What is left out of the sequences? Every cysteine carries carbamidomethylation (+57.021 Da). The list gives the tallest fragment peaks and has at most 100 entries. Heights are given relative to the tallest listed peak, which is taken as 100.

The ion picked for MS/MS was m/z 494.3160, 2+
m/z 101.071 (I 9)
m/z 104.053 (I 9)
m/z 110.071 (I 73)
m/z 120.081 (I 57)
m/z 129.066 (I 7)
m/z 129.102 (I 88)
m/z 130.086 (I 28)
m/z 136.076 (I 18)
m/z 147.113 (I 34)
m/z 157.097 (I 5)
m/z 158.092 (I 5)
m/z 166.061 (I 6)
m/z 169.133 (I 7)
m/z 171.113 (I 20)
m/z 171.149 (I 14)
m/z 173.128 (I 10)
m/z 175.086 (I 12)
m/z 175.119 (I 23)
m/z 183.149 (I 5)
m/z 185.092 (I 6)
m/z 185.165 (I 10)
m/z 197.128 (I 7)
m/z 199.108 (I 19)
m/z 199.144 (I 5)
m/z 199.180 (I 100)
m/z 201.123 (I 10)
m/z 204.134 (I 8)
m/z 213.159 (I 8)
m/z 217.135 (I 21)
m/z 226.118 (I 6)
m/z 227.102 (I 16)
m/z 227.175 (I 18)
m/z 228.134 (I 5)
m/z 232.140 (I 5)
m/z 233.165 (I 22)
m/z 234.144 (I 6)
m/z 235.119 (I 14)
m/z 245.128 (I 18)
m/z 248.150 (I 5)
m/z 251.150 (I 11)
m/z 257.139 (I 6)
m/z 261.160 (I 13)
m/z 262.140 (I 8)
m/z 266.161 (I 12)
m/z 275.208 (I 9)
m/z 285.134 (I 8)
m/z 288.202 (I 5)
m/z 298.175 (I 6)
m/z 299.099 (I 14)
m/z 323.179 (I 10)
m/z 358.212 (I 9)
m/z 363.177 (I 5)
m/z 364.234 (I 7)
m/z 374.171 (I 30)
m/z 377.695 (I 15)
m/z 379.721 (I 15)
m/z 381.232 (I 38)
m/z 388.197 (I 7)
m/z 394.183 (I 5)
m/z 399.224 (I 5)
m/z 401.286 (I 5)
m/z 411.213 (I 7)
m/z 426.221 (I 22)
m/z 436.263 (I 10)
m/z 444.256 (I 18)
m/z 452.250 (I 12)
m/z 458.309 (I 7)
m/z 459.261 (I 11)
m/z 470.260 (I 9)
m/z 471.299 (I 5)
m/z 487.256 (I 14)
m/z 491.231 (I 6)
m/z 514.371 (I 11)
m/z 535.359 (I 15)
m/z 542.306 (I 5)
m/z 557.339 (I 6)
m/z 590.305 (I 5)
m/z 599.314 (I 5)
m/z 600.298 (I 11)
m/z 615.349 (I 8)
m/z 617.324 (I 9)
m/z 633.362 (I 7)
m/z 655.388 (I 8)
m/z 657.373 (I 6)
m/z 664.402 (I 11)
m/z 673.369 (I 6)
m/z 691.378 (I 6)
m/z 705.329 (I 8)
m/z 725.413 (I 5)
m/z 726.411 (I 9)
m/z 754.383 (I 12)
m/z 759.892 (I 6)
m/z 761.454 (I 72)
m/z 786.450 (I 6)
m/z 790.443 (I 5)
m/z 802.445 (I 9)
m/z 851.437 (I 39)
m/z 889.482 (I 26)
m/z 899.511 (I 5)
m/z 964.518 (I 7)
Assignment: LIPEFIKK
Confidence: 90%
Modified residues: none | Elemental formula: C49H82N10O11 | Calculated mass: 986.6165 Da | Error: +1.0 ppm | Backbone bonds with an ion: 5 of 7 | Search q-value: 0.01 | Organism: Homo sapiens | Observed mass: 986.617 Da | Order not shown by the fragments: F5-I6
Peak labels:
120.081	imm(F)
129.102	y1-18
130.086	y1-17
147.113	y1
199.180	a2
227.175	b2
275.208	y2
374.171	int PEF
381.232	y6(2+)
487.256	int IPEF
535.359	y4
615.349	int PEFIK
664.402	y5
761.454	y6

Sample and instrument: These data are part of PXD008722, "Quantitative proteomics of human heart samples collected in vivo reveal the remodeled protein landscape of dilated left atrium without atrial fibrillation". In terms of species, the sample is from Homo sapiens. Recorded for this sample: material: right atrium biopsy; clinical group: mitral valve regurgitation; fraction: 6. Proteolytic enzyme: trypsin. Note that the data were acquired on Q Exactive with HCD fragmentation.